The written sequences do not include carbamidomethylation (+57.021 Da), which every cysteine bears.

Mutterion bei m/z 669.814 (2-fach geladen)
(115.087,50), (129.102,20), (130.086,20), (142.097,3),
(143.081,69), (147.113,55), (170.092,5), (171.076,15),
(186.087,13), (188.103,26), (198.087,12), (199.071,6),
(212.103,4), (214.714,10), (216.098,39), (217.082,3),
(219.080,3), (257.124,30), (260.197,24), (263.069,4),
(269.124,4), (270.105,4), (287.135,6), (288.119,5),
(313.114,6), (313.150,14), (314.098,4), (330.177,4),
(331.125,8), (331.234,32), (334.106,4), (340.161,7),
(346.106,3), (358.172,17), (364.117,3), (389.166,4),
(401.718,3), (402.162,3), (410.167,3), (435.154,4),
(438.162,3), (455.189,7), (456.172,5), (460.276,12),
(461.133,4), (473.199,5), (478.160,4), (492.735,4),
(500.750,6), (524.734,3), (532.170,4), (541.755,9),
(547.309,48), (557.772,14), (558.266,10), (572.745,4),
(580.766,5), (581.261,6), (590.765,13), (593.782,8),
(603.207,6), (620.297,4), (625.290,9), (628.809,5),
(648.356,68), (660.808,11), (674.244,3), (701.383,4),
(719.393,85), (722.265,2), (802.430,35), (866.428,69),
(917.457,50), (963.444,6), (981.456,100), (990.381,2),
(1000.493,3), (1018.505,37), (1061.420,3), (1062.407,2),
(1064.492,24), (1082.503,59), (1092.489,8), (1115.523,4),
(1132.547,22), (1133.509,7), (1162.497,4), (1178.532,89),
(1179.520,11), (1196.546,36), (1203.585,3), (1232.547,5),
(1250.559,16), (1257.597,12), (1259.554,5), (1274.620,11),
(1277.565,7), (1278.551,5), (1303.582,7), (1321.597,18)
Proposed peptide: AANTDM[Oxidation]ATSEALK - firm
PTMs: oxidation on M6
Share of listed intensity explained: 84%
From protein: Dynamin-1-like protein (DNM1L, O00429)
Position in protein: 186-198
Precursor neutral mass: 1337.613 Da
Termini: one end was not made by the enzyme
Order taken from the database: none
Ion assignments: y1 (147.113), y2 (260.197), y3 (331.234), y4 (460.276), y5 (547.309), y6 (648.356), y7 (719.393), y8 (866.428), y9 (981.456), y10 (1082.503), y10(2+) (541.755), y11 (1196.546), b2 (143.081), b3 (257.124), b4 (358.172), b5 (473.199), y1-H2O (129.102), y1-NH3 (130.086), y7-H2O (701.383), y8-CH4SO (802.430), y9-CH4SO (917.457), y9-H2O (963.444), y10-CH4SO (1018.505), y10-H2O (1064.492), y11-CH4SO (1132.547), y11-H2O (1178.532), y11-NH3 (1179.520), y12-CH4SO (1203.585), y12-NH3 (1250.559), y12-H2O(2+) (625.290), b4-H2O (340.161), b5-H2O (455.189), b5-NH3 (456.172), b6-NH3 (603.207), b7-NH3 (674.244), b10-H2O (990.381), b11-H2O (1061.420), b11-NH3 (1062.407), a2 (115.087), a4 (330.177), precursor-H2O(2+) (660.808), internal AN (186.087), internal NT-CO (188.103), internal NT-H2O (198.087), internal TD-H2O (199.071), internal NT (216.098), internal TD (217.082), internal M[Oxidation]A (219.080), internal DM[Oxidation] (263.069), internal ANT-H2O (269.124), internal ANT (287.135), internal SEA (288.119), internal NTD-H2O (313.114), internal NTD (331.125), internal DM[Oxidation]A (334.106), internal TDM[Oxidation]-H2O (346.106), internal TDM[Oxidation] (364.117), internal ATSE (389.166), internal ANTD (402.162), internal TDM[Oxidation]A (435.154), internal NTDM[Oxidation] (478.160)

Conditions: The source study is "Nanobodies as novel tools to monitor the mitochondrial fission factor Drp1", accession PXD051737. The sample was obtained from Homo sapiens. Recorded for this sample: strain: U2OS; material: cell lysate pull-down (bound fraction); extract: nanotrap immunoprecipitation. The sample was digested using trypsin. Tandem mass spectra were obtained on Q Exactive HF. Fragments with a clear isotope pattern were recalculated as singly charged ions.